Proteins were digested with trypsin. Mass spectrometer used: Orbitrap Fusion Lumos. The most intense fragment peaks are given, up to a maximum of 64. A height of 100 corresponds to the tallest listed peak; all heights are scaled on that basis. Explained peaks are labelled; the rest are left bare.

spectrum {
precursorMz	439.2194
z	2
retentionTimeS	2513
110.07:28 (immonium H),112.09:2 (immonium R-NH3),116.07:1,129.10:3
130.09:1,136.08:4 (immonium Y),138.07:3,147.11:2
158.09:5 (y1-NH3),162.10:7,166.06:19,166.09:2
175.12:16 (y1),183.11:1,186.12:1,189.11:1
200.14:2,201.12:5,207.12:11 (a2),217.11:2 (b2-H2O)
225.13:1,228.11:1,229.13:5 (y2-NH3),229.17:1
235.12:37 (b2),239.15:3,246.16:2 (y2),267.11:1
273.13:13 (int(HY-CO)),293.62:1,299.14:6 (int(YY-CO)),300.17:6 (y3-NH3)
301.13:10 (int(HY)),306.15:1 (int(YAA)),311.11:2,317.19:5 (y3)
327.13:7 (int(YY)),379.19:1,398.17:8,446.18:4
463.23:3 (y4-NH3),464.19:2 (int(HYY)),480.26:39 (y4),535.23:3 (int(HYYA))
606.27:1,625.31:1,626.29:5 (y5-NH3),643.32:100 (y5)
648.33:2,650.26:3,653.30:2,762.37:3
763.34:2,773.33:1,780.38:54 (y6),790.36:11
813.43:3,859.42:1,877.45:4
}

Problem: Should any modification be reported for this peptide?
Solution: Modifications to report: none.

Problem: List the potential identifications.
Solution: PHYYAAR (confidence 99%)

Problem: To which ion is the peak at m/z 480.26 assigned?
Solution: Identity of m/z 480.26: y4 - the last 4 residues (YAAR), charge 1+.

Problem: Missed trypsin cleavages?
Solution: None were missed.

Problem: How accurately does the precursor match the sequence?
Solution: theoretical_mz=439.2194; error=0.0 ppm.

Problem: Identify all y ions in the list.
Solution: y1, y2, y3, y4, y5 and y6.